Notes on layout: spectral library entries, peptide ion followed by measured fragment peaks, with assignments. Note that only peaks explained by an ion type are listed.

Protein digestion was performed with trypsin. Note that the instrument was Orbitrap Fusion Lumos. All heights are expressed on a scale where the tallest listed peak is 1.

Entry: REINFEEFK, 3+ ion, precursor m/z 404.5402
* 120.081 <1.00> [Imm-F]
* 286.151 <0.99> [b(2)]
* 513.277 <0.89> [b(4)]
* 371.240 <0.81> [a(3)]
* 399.235 <0.77> [b(3)]
* 294.181 <0.52> [y(2)]
* 147.113 <0.42> [y(1)]
* 485.283 <0.36> [a(4)]
* 534.256 <0.35> [y(4)-H2O]
* 129.102 <0.33> [y(1)-H2O]
* 632.350 <0.27> [a(5)]
* 552.268 <0.26> [y(4)]
* 130.086 <0.25> [y(1)-NH3]
* 249.123 <0.21> [internal FE-CO]
* 496.252 <0.18> [b(4)-NH3]
* 381.224 <0.17> [b(3)-H2O]
* 258.156 <0.17> [a(2)]
* 423.224 <0.16> [y(3)]
* 643.319 <0.15> [b(5)-NH3]
* 660.345 <0.15> [b(5)]
* 277.118 <0.14> [internal FE]
* 699.333 <0.13> [y(5)]
* 259.093 <0.09> [internal EE]
* 269.125 <0.09> [b(2)-NH3]
Estimated probability: 99%

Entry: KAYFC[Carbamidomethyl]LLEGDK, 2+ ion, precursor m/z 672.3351
* 783.382 <1.00> [b(6)]
* 670.298 <0.87> [b(5)]
* 816.403 <0.65> [y(7)-H2O]
* 755.387 <0.58> [a(6)]
* 510.268 <0.46> [b(4)]
* 561.288 <0.44> [y(5)]
* 129.102 <0.32> [y(1)-H2O]
* 262.140 <0.31> [y(2)]
* 147.113 <0.31> [y(1)]
* 963.471 <0.18> [y(8)-H2O]
* 130.086 <0.14> [y(1)-NH3]
* 1197.547 <0.14> [b(10)]
* 492.256 <0.12> [b(4)-H2O]
* 543.277 <0.11> [y(5)-H2O]
Estimated probability: 98%